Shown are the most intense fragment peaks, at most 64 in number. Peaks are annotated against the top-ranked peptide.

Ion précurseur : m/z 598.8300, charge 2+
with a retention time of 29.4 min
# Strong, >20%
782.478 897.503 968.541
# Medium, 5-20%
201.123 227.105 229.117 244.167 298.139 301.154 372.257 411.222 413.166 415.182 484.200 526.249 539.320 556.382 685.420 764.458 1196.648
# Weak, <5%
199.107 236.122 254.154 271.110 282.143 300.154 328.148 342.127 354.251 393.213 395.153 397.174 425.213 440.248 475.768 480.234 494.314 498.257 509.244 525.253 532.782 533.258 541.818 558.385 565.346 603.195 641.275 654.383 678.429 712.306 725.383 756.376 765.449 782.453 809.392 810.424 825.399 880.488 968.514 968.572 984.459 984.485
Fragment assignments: y2 (244.17) | y3 (372.26) | y5 (556.38) | y6 (685.42) | y7 (782.48) | y8 (897.50) | y9 (968.54) | b2 (229.12) | b3 (300.15) | b4 (415.18) | b6 (641.28) | b7 (712.31) | b8 (825.40) | y3-H2O (354.25) | y7-H2O (764.46) | y7-NH3 (765.45) | y8-NH3 (880.49) | y8-H2O++ (440.25) | y9-H2O++ (475.77) | b3-H2O (282.14) | b4-H2O (397.17) | a2 (201.12) | p (1196.65) | int(PEA) (298.14) | int(DPE) (342.13) | int(PEAL) (411.22) | int(ADPE) (413.17) | int(PEALK) (539.32)
Sequence: DLADPEALKPK
Estimated probability: 99%
Chemical formula: C53H89N13O18 | Monoisotopic mass: 1195.6449 Da | Share of listed intensity explained: 80% | Bond coverage: 8 of 10 | Taxon: Caulobacter vibrioides | Residues the ladder does not order: D1-L2, P10-K11

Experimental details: Species of origin: Caulobacter vibrioides NA1000. Sample conditions: strain: NA1000; material: whole cells. Proteolytic enzyme: trypsin. Analysis was carried out on timsTOF Pro.